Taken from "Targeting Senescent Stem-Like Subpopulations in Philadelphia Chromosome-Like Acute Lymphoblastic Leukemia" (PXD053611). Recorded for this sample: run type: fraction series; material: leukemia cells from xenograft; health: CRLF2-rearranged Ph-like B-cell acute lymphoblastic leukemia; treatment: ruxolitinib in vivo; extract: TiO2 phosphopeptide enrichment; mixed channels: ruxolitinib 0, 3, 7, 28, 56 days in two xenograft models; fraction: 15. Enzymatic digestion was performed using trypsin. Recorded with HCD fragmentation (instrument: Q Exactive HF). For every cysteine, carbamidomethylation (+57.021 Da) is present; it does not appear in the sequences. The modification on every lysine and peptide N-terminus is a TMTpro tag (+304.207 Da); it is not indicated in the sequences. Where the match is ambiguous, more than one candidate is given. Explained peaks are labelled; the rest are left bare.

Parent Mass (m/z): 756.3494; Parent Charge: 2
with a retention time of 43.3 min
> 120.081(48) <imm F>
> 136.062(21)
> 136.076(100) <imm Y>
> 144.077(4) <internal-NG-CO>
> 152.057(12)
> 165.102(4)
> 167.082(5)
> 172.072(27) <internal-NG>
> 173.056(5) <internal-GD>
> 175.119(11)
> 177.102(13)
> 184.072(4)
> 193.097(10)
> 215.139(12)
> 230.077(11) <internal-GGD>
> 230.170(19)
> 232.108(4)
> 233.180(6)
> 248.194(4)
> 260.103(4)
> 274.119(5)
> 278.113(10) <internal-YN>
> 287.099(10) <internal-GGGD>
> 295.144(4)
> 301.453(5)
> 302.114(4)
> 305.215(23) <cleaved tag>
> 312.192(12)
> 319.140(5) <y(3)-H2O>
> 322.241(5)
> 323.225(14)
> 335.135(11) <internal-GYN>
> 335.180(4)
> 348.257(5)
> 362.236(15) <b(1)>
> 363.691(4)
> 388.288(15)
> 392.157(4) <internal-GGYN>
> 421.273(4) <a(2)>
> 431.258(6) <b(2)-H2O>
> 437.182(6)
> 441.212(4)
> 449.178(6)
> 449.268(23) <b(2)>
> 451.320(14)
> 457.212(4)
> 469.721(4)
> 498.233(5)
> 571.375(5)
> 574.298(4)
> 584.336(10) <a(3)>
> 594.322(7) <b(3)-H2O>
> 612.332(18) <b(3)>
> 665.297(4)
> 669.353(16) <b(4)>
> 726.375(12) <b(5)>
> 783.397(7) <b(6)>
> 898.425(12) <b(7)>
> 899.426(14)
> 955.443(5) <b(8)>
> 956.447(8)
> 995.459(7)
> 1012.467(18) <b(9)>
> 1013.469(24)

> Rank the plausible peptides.
GSYGGGDGGYNGF
Probability correct: 90%

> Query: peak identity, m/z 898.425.
That's b(7) at m/z 898.425, in other words the first 7 residues (GSYGGGD), charge 1+.

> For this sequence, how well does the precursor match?
Theoretical m/z = 756.3397, thus error = +12.8 ppm.